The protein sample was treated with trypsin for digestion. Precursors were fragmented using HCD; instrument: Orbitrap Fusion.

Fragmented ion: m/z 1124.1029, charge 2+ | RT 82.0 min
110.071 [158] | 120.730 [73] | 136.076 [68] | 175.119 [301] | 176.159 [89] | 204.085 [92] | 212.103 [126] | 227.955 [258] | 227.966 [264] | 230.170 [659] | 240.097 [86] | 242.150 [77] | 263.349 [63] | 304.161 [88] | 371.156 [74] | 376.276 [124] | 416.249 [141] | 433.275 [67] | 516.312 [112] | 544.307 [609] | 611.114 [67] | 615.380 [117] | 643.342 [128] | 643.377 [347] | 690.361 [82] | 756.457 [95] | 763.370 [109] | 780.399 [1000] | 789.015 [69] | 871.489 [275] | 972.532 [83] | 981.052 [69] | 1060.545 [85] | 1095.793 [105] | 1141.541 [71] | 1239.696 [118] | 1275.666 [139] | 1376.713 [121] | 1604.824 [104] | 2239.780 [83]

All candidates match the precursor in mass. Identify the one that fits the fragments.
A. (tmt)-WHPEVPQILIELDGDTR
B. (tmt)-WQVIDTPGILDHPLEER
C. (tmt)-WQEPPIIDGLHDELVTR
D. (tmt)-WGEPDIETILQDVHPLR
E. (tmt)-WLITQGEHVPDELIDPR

(tmt)-WQVIDTPGILDHPLEER, labeled B.

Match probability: 99%
Peak annotations: 110.071 imm(H), 175.119 y1, 230.170 cleaved tag, 304.161 y2, 371.156 internal DTPG, 416.249 b1, 516.312 a2, 544.307 b2, 615.380 a3, 643.342 y5, 643.377 b3, 756.457 b4, 763.370 y6-NH3, 780.399 y6, 871.489 b5, 972.532 b6, 1239.696 b9, 1275.666 y11, 1376.713 y12, 1604.824 y14